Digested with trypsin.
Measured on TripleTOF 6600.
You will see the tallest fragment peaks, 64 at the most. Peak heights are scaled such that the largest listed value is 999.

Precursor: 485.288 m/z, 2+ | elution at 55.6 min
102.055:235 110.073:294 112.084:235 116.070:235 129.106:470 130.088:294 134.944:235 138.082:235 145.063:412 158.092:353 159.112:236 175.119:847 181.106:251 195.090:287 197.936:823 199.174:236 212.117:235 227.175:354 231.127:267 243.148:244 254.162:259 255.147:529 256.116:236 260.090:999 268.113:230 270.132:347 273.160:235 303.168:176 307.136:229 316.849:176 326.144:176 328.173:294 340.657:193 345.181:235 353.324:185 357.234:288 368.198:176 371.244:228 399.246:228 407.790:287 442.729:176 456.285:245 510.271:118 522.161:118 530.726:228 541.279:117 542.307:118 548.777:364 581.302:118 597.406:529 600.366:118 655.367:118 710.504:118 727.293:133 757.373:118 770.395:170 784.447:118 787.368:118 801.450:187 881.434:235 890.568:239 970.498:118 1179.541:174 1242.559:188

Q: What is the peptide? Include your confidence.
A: SGDLLIVPR (confidence 99%)

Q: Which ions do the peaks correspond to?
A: b3 (260.090), y1 (175.119), y2-NH3 (255.147), y5 (597.406), b2 (145.063), y1-NH3 (158.092), y2-H2O (254.162), y3 (371.244), y6 (710.504)

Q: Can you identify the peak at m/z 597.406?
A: The ion at m/z 597.406 is y5, corresponding to the last 5 residues (LIVPR), charge 1+.

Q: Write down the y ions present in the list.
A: y1, y3, y5 and y6.

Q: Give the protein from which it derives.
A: Uncharacterized protein (Cgl2960, Q8NLI2), residues 81 to 89.